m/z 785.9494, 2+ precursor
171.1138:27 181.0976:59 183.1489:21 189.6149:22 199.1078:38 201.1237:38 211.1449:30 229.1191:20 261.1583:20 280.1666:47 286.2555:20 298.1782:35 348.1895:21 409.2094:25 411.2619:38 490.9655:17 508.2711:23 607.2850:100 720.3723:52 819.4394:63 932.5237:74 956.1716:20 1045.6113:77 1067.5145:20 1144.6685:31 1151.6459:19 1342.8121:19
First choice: DLPTVIIVIGMAGSGK
Assignment confidence: 0.99
Calculated mass: 1569.8800 Da
Mass error: +2.7 ppm
Share of listed intensity explained: 79%
Backbone bonds with an ion: 8 of 15
Peaks accounted for:
171.1138 27 internal IG
181.0976 59 internal PT-H2O
183.1489 21 internal LP-CO
189.6149 22 ?
199.1078 38 internal PT
201.1237 38 a2
211.1449 30 internal LP
229.1191 20 b2
261.1583 20 ?
280.1666 47 ?
286.2555 20 ?
298.1782 35 a3
348.1895 21 y4
409.2094 25 b4-H2O
411.2619 38 internal LPTV
490.9655 17 ?
508.2711 23 b5-H2O
607.2850 100 y7
720.3723 52 y8
819.4394 63 y9
932.5237 74 y10
956.1716 20 ?
1045.6113 77 y11
1067.5145 20 ?
1144.6685 31 y12
1151.6459 19 ?
1342.8121 19 ?

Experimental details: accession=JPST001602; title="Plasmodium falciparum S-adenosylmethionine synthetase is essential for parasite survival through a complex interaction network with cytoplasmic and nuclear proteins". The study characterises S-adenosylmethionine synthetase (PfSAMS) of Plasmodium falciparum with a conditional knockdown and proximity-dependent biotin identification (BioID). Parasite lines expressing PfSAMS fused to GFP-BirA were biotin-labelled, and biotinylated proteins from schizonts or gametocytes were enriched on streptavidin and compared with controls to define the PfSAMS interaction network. Recorded for this sample: organism: Plasmodium falciparum; strain: NF54; extract: streptavidin pull-down of biotinylated proteins; method: nanoLC-MS/MS Orbitrap Exploris 480 DDA positive mode. Cleavage enzyme: trypsin. The fragments were produced by HCD.